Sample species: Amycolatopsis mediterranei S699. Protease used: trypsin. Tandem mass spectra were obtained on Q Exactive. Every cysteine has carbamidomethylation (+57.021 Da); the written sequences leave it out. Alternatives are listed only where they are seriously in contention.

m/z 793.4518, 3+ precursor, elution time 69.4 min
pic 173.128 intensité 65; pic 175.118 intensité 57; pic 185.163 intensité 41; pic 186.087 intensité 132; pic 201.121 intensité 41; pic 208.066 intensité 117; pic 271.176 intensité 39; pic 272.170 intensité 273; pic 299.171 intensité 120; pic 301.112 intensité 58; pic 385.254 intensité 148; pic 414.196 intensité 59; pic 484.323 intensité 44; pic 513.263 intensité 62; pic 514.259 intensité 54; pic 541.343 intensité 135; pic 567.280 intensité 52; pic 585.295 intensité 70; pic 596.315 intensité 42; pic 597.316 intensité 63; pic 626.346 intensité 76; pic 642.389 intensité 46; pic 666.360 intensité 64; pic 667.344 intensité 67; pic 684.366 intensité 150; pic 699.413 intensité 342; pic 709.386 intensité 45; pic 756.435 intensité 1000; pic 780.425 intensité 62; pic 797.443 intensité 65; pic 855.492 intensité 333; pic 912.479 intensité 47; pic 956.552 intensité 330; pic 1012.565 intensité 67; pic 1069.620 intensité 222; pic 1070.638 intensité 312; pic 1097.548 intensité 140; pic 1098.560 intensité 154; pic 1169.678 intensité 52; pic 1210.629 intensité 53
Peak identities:
  756.44 y8
  699.41 y7
  855.49 y9
  956.55 y10
  272.17 y2
  1069.62 y11
  1098.56 b12 iso1
  684.37 b7
  385.25 y3
  1097.55 b12
  541.34 y5
  186.09 b2
  299.17 b3
  585.30 b6
  667.34 b7-NH3
  797.44 b8
  173.13 internal-TV-CO
  666.36 b7-H2O
  780.43 b8-NH3
  301.11 internal-GGAD
  175.12 y1
  514.26 b5
  1210.63 b13
  567.28 b6-H2O
  642.39 y6
  484.32 y4
  201.12 internal-TV
  271.18 y5++
Matches:
1. NALNTAVIGGADLVITVGGTGVLPR [confident, 99%]
Elemental formula: C104H180N30O33
Calculated mass: 2377.3329 Da
Intensity explained: 81%
Stretches of unproven order: N1-A2, N4-T5, G9-D12